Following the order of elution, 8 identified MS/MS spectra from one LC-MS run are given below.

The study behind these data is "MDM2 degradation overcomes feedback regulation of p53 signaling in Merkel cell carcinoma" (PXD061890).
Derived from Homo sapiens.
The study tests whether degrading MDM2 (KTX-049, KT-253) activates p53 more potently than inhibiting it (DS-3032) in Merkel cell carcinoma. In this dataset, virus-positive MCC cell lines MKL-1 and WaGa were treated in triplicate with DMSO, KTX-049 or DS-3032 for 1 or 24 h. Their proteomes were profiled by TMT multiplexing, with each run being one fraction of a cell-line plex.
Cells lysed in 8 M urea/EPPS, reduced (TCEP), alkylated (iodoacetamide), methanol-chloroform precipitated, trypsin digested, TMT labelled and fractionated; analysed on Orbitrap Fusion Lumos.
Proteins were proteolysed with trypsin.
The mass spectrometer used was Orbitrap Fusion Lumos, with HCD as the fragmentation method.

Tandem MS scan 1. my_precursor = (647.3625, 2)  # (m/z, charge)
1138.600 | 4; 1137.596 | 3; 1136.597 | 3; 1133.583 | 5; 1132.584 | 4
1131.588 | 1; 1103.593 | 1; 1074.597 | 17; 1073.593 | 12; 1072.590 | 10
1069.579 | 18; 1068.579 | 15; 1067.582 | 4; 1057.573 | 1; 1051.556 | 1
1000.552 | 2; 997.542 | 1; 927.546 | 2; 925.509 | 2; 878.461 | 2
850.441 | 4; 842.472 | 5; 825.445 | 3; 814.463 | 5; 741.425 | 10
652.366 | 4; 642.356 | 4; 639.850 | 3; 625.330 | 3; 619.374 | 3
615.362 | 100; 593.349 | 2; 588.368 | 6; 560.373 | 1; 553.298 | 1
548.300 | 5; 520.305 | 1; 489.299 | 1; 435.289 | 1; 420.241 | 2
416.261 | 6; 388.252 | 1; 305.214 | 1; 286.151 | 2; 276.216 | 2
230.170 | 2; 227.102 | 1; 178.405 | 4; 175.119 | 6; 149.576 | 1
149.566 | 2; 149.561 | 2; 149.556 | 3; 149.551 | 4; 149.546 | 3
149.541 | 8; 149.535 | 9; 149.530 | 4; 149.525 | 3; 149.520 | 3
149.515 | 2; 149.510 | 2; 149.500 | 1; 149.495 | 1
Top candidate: [+304.2071]-M[+15.9949]TVPEIQR
Est. probability: 90%
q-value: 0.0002; Precursor neutral mass: 1292.710 Da
Ions assigned:
- p-CH4SO^2, 615.362
- y6, 741.425
- y1, 175.119
- b3-CH4SO, 588.368
- y3, 416.261
- b5-CH4SO, 814.463
- y7, 842.472
- y5, 642.356
- b3, 652.366
- y5-NH3, 625.330
- y7-NH3, 825.445
- b5, 878.461
- b6-CH4SO, 927.546
- y2-NH3, 286.151
- b2, 553.298
- b2-CH4SO, 489.299
- tag ion, 305.214

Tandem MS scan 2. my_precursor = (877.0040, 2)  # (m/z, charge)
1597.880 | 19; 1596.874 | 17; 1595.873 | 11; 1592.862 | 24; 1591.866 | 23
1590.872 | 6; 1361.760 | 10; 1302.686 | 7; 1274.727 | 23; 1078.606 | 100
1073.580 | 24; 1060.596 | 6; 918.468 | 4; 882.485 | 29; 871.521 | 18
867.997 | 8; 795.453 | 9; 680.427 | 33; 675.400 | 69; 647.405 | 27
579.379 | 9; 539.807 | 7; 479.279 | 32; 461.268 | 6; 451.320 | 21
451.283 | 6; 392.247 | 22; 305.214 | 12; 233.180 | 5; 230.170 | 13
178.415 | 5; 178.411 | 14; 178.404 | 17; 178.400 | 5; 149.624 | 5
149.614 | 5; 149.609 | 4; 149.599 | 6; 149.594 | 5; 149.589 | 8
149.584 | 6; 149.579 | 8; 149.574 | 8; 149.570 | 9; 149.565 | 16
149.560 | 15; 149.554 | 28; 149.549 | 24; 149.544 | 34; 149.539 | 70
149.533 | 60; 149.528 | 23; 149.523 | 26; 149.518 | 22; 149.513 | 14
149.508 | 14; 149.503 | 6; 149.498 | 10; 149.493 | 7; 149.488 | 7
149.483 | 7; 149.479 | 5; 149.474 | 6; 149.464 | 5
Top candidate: [+304.2071]-SSPVPVSDTQK[+304.2071]
Est. probability: 99%
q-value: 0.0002; Precursor neutral mass: 1751.993 Da
Ions assigned:
- y7, 1078.606
- b4, 675.400
- y3, 680.427
- b2, 479.279
- y5, 882.485
- a4, 647.405
- b8, 1073.580
- y9, 1274.727
- b1, 392.247
- y1, 451.320
- b6, 871.521
- tag ion, 305.214
- y10, 1361.760
- y4, 795.453
- y2, 579.379
- p-H2O^2, 867.997
- b10, 1302.686
- y7^2, 539.807
- b2-H2O, 461.268
- y7-H2O, 1060.596
- a2, 451.283

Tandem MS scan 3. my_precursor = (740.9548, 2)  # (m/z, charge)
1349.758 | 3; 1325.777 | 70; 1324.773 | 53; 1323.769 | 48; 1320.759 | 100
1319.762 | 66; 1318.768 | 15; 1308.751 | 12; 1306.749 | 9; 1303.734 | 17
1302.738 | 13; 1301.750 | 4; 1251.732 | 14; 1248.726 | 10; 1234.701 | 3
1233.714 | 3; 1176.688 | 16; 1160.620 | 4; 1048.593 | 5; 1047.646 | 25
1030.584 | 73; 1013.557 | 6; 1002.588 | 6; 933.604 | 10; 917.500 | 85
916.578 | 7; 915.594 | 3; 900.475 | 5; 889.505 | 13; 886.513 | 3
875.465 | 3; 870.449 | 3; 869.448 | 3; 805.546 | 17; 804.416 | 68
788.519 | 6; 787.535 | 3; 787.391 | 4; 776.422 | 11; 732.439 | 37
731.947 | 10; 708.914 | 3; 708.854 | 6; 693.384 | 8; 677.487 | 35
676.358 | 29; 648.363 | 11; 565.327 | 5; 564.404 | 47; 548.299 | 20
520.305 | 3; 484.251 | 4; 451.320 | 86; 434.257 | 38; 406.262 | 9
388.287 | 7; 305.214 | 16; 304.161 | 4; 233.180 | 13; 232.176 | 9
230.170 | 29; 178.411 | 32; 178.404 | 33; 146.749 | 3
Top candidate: [+304.2071]-ENQQLIK[+304.2071]
Est. probability: 99%
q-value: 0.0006; Precursor neutral mass: 1479.895 Da
Ions assigned:
- y1, 451.320
- b5, 917.500
- b6, 1030.584
- b4, 804.416
- y2, 564.404
- b1, 434.257
- p-NH3^2, 732.439
- y3, 677.487
- b3, 676.358
- y6, 1047.646
- b2, 548.299
- y4, 805.546
- tag ion, 305.214
- a5, 889.505
- a4, 776.422
- a3, 648.363
- p-H2O^2, 731.947
- y5, 933.604
- a1, 406.262
- y5-NH3, 916.578
- a6, 1002.588
- b6-NH3, 1013.557
- y4-NH3, 788.519
- b5-NH3, 900.475
- int. NQQL, 484.251
- b4-NH3, 787.391
- y4-H2O, 787.535
- a2, 520.305

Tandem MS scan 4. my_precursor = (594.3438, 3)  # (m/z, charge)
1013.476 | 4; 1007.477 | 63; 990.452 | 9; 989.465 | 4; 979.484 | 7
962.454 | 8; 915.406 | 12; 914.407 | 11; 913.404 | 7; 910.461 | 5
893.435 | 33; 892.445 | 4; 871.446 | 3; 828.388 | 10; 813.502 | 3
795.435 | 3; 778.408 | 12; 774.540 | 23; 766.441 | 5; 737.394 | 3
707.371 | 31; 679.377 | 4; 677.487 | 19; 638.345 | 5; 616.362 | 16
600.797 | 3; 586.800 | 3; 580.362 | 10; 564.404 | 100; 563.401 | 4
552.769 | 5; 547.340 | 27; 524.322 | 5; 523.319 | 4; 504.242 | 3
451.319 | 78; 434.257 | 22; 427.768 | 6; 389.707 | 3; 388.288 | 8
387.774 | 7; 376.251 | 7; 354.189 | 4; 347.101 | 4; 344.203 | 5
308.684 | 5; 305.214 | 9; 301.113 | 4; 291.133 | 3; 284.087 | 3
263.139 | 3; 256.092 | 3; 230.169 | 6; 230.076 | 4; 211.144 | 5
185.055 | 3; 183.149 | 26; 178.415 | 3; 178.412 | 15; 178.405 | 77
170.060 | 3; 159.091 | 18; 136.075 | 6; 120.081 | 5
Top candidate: [+304.2071]-ELC[+57.0215]ADNPILK[+304.2071]
Est. probability: 99%
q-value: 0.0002; Precursor neutral mass: 1780.010 Da
Ions assigned:
- y2, 564.404
- y1, 451.319
- b6, 1007.477
- b5, 893.435
- b3, 707.371
- b2, 547.340
- int. PI-CO, 183.149
- y4, 774.540
- b1, 434.257
- y3, 677.487
- b4, 778.408
- b6-NH3, 990.452
- tag ion, 305.214
- y4^2, 387.774
- a6, 979.484
- int. PI, 211.144
- a3, 679.377
- int. C[+57.0215]AD, 347.101
- int. ADN, 301.113
- int. DN, 230.076
- b6-H2O, 989.465

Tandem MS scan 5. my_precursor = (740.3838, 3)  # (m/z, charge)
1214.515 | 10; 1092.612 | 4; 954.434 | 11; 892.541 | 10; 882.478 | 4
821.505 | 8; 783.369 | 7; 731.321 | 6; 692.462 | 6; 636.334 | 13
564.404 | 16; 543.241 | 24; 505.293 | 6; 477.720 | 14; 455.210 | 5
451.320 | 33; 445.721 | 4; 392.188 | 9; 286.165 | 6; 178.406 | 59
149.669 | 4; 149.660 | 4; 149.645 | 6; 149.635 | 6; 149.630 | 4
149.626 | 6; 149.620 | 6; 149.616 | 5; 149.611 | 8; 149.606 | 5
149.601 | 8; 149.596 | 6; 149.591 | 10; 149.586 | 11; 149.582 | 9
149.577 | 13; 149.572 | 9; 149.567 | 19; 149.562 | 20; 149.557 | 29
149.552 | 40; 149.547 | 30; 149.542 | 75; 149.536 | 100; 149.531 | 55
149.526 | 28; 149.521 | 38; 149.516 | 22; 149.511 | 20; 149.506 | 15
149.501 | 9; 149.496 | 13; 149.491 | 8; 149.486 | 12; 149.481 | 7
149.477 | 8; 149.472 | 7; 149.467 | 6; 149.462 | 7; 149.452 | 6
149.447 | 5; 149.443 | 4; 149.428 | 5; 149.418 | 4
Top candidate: [+304.2071]-AEMM[+15.9949]GNMELAEQLK[+304.2071]
Est. probability: 90%
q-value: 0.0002; Precursor neutral mass: 2218.130 Da
Ions assigned:
- y1, 451.320
- y2, 564.404
- b3, 636.334
- b6, 954.434
- b8, 1214.515
- y5, 892.541
- y4, 821.505
- b4, 783.369
- b2, 505.293
- y3, 692.462

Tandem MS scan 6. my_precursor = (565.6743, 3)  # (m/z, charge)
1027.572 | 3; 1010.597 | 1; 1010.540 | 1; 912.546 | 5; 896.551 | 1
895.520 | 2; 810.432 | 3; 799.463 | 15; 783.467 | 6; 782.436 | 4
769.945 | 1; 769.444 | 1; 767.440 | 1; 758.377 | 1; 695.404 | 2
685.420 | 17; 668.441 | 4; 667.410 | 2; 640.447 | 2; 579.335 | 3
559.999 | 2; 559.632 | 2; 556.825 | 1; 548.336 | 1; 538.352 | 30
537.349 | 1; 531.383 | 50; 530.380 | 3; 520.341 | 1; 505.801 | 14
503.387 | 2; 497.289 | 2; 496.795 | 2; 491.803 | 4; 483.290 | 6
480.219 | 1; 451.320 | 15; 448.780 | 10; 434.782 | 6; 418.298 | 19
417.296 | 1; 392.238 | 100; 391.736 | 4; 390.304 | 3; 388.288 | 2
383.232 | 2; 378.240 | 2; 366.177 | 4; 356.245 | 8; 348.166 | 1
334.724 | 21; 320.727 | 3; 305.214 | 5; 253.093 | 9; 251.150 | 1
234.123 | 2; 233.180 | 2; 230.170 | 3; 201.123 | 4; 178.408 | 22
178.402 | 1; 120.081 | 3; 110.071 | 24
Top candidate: [+304.2071]-LLHDLNFSK[+304.2071]
Est. probability: 99%
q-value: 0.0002; Precursor neutral mass: 1694.001 Da
Ions assigned:
- b4^2, 392.238
- b2, 531.383
- y2, 538.352
- Imm-H, 110.071
- b3^2, 334.724
- b1, 418.298
- y3, 685.420
- y4, 799.463
- y1, 451.320
- b6^2, 505.801
- b5^2, 448.780
- int. HD, 253.093
- b4, 783.467
- y5, 912.546
- tag ion, 305.214
- b3, 668.441
- y4-NH3, 782.436
- int. LHD, 366.177
- a1, 390.304
- y6, 1027.572
- b7^2, 579.335
- Imm-F, 120.081
- b4-H2O^2, 383.232
- a2, 503.387
- b6-NH3^2, 497.289
- b6-H2O^2, 496.795
- a3, 640.447
- p-NH3^3, 559.999
- y3-H2O, 667.410
- y5-NH3, 895.520
- y2-H2O, 520.341
- int. LH, 251.150
- b5, 896.551
- int. HDLN, 480.219
- y6-NH3, 1010.540
- b6, 1010.597

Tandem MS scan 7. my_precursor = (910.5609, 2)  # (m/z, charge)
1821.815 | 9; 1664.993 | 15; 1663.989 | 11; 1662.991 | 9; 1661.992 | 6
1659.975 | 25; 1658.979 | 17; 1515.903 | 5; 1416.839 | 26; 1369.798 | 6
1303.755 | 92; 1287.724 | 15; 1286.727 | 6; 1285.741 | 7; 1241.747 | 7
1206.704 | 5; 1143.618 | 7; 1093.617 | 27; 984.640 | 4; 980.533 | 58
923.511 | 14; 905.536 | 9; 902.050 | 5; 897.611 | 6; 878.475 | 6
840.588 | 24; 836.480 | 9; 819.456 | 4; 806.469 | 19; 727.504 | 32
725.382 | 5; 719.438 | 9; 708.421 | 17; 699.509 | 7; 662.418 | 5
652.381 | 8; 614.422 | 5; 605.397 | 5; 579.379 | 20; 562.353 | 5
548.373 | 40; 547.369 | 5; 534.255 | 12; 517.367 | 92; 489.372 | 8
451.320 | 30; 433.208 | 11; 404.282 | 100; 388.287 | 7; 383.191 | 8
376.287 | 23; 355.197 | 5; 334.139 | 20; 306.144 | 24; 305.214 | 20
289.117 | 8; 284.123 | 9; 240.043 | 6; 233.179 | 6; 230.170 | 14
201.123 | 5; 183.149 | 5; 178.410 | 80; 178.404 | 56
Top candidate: [+304.2071]-VLPLIGSQEQK[+304.2071]
Est. probability: 99%
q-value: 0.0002; Precursor neutral mass: 1819.107 Da
Ions assigned:
- b1, 404.282
- y9, 1303.755
- b2, 517.367
- y6, 980.533
- b4, 727.504
- y1, 451.320
- y7, 1093.617
- y10, 1416.839
- b5, 840.588
- a1, 376.287
- tag ion, 305.214
- y2, 579.379
- y3, 708.421
- y5, 923.511
- y4, 836.480
- a2, 489.372
- y9^2, 652.381
- a4, 699.509
- y9-H2O, 1285.741
- b9, 1241.747
- b10, 1369.798
- y9-NH3, 1286.727
- b6, 897.611
- b3, 614.422
- y8, 1206.704
- p-NH3^2, 902.050
- y2-NH3, 562.353
- y4-NH3, 819.456
- b7, 984.640

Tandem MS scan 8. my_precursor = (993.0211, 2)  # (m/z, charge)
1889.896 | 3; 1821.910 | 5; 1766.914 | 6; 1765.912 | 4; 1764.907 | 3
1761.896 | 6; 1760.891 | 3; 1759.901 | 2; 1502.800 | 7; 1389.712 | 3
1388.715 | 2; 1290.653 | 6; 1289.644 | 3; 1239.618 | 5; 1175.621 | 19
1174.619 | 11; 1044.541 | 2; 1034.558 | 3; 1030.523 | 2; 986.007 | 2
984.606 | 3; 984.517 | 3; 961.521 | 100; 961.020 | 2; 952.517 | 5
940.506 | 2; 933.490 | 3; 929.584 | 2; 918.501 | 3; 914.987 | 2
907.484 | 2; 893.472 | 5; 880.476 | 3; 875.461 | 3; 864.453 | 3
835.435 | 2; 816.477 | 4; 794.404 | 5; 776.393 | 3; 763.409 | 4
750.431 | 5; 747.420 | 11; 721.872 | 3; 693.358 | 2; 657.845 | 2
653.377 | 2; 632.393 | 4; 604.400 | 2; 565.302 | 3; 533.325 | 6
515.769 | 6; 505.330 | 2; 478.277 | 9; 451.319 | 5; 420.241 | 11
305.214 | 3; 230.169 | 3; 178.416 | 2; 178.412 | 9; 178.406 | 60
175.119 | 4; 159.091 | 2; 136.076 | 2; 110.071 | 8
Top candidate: [+304.2071]-DIVDGM[+15.9949]GITGVEGVFR
Est. probability: 90%
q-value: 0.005; Precursor neutral mass: 1984.028 Da
Ions assigned:
- b1, 420.241
- b4, 747.420
- y12-CH4SO, 1174.619
- y4, 478.277
- b2, 533.325
- y7, 763.409
- y1, 175.119
- b3, 632.393
- y13-CH4SO, 1289.644
- tag ion, 305.214
- y8, 864.453
- y10, 1034.558
- p-CH4SO^2, 961.020
- a2, 505.330
- a3, 604.400
- y14-CH4SO, 1388.715